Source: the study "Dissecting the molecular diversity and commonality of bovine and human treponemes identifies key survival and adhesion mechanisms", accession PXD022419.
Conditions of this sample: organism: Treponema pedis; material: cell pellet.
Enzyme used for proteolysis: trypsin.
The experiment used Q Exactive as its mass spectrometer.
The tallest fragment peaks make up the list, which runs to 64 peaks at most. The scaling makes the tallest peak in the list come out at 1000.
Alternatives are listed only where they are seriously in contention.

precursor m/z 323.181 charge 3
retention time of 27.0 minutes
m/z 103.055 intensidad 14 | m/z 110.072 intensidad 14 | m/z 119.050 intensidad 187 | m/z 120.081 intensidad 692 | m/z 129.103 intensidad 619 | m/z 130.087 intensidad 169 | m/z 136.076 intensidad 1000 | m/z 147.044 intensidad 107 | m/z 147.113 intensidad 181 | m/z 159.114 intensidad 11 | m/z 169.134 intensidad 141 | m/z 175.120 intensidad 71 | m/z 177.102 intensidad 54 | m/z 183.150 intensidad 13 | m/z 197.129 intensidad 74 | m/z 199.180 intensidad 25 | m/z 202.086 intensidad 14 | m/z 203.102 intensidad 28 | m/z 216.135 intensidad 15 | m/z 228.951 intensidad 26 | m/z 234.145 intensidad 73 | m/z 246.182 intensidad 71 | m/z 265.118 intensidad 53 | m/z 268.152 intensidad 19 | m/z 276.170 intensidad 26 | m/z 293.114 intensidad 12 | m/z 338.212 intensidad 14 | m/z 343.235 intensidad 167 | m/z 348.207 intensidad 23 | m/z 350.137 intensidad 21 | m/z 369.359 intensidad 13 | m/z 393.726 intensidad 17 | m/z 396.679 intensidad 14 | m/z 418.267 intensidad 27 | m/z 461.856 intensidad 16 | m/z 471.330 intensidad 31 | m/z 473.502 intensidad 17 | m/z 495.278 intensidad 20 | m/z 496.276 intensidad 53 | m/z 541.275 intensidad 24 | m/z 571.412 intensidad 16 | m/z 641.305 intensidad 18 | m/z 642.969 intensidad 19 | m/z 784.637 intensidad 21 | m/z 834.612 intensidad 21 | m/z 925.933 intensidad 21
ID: YEGFKPVK
Match confidence: very strong, 99%
Molecular formula: C47H70N10O12
Explained intensity: 77%
Protein match: S-adenosylmethionine synthase (metK, S6A5A6)
Residues: 227-234
Neutral mass: 966.521 Da
Order taken from the database: Y1-E2
Ion assignments:
m/z 136.08: immonium Y
m/z 120.08: immonium F
m/z 129.10: y1-H2O
m/z 147.11: y1
m/z 130.09: y1-NH3
m/z 343.24: y3
m/z 169.13: int PV-CO
m/z 197.13: int PV
m/z 246.18: y2
m/z 265.12: a2
m/z 471.33: y4
m/z 276.17: int FK
m/z 350.14: b3
m/z 393.73: y7-H2O²⁺
m/z 338.21: y6²⁺
m/z 293.11: b2